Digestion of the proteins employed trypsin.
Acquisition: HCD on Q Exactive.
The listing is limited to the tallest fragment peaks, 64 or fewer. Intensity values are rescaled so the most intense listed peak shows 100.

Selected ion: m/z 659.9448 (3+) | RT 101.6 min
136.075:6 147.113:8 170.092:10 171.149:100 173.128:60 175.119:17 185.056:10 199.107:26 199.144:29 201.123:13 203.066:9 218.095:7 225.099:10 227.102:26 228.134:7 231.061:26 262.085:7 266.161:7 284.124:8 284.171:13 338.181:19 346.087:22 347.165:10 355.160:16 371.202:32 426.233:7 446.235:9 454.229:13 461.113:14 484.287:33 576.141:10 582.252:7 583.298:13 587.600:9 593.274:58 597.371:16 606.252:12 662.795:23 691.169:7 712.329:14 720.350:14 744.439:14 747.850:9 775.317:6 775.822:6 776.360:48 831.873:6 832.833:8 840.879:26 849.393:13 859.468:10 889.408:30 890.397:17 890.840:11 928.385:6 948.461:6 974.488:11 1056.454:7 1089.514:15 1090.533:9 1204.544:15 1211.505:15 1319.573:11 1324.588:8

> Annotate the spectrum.
m/z 147.113: y1+
m/z 171.149: a2+
m/z 199.144: b2+
m/z 266.161: y2-H2O+
m/z 284.171: y2+
m/z 338.181: internal-LSH
m/z 346.087: internal-DDD
m/z 371.202: y3+
m/z 461.113: internal-DDDD
m/z 484.287: y4+
m/z 597.371: y5+
m/z 744.439: y6+
m/z 775.317: y13++
m/z 775.822: y13++ isotope
m/z 832.833: y14++
m/z 859.468: y7+
m/z 974.488: y8+
m/z 1089.514: y9+
m/z 1204.544: y10+
m/z 1319.573: y11+

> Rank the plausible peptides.
VVDDDDDDDDDFILSHK
Probability: 0.99
Other contenders: -

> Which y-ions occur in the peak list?
y1, y2, y3, y4, y5, y6, y7, y8, y9, y10, y11, y13 and y14.

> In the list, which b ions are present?
b2.

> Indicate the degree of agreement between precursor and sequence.
The calculated m/z is 659.9447, so the error is +0.1 ppm.